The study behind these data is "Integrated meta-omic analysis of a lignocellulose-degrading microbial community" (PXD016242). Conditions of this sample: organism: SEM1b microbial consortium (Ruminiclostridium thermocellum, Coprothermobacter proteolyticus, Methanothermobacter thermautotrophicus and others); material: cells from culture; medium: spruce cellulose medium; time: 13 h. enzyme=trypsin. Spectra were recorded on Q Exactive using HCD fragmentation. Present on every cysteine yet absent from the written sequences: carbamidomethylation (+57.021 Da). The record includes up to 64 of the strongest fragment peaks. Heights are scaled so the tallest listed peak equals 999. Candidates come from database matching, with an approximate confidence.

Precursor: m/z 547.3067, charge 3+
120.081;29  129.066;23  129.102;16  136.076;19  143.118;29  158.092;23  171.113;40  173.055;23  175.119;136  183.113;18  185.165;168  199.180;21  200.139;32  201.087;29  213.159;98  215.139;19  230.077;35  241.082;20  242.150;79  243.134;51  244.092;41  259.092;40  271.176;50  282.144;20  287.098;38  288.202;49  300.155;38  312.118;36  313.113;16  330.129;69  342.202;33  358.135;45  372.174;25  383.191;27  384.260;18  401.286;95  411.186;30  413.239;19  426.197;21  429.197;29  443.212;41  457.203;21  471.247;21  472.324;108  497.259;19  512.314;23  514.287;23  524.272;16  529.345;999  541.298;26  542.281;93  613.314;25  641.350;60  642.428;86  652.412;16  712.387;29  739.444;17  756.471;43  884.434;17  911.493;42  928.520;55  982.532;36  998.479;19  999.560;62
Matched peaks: 175.119 [y1 +R], 288.202 [y2 +L], 401.286 [y3 +L], 472.324 [y4 +A], 529.345 [y5 +G], 642.428 [y6 +I], 756.471 [y7 +N], 928.520 [y9 +GD], 999.560 [y10 +A], 342.202 [b3 +LLD], 471.247 [b4 +Q(+0.98)], 542.281 [b5 +A], 641.350 [b6 +V], 712.387 [b7 +A], 884.434 [b9 +GD], 998.479 [b10 +N], 158.092 [y1-NH3], 271.176 [y2-NH3], 384.260 [y3-NH3], 512.314 [y5-NH3], 739.444 [y7-NH3], 911.493 [y9-NH3], 982.532 [y10-NH3], 524.272 [b5-H2O], 199.180 [a2], 514.287 [a5], 541.298 [parent-H2O+++], 129.066 [internal AG], 143.118 [internal AV-CO], 171.113 [internal AV], 173.055 [internal GD], 201.087 [internal Q(+0.98)A], 230.077 [internal DN], 242.150 [internal AVA], 244.092 [internal AGD], 287.098 [internal GDN], 300.155 [internal Q(+0.98)AV], 358.135 [internal AGDN], 429.197 [internal LDQ(+0.98)A]
Peptide matches:
#1 LLDQ(+0.98)AVAGDNIGALLR [secure]
Modified residues: deamidation on Q4 | Explained intensity: 75% | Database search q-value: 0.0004 | Source protein: Elongation factor Tu (tuf, A3DJ00) | Residues: 271-286 | Stretches of unproven order: L1-D3, G8-D9